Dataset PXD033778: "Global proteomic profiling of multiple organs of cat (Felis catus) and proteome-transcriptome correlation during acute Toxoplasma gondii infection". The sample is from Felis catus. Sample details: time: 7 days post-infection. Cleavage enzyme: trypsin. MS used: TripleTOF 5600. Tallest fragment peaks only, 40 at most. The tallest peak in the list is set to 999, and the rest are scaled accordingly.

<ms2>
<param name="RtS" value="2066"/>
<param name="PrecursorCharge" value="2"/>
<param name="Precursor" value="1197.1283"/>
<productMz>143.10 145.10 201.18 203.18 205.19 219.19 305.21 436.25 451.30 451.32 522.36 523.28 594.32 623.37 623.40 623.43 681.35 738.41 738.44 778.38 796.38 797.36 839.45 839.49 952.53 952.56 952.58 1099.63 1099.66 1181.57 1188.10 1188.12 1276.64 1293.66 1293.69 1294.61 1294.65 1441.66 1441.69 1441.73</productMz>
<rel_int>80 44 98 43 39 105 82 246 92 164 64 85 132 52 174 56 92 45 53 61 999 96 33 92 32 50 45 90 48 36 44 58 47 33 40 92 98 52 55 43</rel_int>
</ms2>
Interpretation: [iTRAQ8plex]-MSASDPNSSIFLTDTAK[iTRAQ8plex]
ID confidence: 0.99
Also possible: none close
Molecular formula: C89[13C]14H169N25[15N]2O35S
Calculated monoisotopic mass: 2392.2405 Da
Error: +0.6 ppm
Share of listed intensity explained: 67%
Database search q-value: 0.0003
Source protein: Tryptophan--tRNA ligase, cytoplasmic (WARS1, A0ABI7XNA1)
Organism: Felis catus
Precursor neutral mass: 2392.242 Da
Residues whose order the peaks leave open: P6-I10
Explained peaks:
- 451.32: y1 +K[iTRAQ8plex]
- 522.36: y2 +A
- 623.40: y3 +T
- 738.44: y4 +D
- 839.49: y5 +T
- 952.56: y6 +L
- 1099.63: y7 +F
- 436.25: b1 +[iTRAQ8plex]-M
- 523.28: b2 +S
- 594.32: b3 +A
- 681.35: b4 +S
- 796.38: b5 +D
- 1294.61: b10
- 1441.69: b11 +F
- 778.38: b5-H2O
- 1188.12: p-H2O 2+
- 305.21: cleaved tag